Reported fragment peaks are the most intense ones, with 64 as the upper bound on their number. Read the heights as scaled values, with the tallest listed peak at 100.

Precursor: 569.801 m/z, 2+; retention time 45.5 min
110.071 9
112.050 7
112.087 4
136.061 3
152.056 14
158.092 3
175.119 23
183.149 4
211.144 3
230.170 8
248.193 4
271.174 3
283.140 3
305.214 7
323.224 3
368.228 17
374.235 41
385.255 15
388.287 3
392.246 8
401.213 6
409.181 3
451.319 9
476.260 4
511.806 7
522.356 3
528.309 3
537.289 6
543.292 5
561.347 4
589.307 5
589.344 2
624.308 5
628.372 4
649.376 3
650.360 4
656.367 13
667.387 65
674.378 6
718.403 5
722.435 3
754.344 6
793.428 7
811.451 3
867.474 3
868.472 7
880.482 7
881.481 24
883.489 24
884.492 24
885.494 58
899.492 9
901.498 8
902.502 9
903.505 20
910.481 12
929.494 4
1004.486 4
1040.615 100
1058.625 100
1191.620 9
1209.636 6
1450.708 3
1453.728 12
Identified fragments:
| m/z | ion |
|---|---|
| 175.12 | y1 +R |
| 385.26 | y3 +PL |
| 667.39 | y6 +PGQ |
| 754.34 | b4 |
| 158.09 | y1-NH3 |
| 271.17 | y2-NH3 |
| 368.23 | y3-NH3 |
| 650.36 | y6-NH3 |
| 528.31 | b3-H3PO4 |
| 656.37 | b4-H3PO4 |
| 112.09 | imm R-NH3 |
| 305.21 | whole tag |
Best hit: [+304.2071]-S[+79.9663]PGQPLR - 95%
Modifications: a TMTpro tag on the N-terminus and phosphorylation on S1; Share of listed intensity explained: 20%; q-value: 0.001; Taxon: Mus musculus; Residues the ladder does not order: P2-Q4, P5-L6

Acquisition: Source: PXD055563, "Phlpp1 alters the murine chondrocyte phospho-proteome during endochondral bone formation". Species of origin: Mus musculus. Sample conditions: material: chondrocytes; extract: phosphopeptide enriched (Fe-NTA); fraction: 01. The digestion used trypsin. Measurements were performed with Orbitrap Fusion Lumos as the instrument.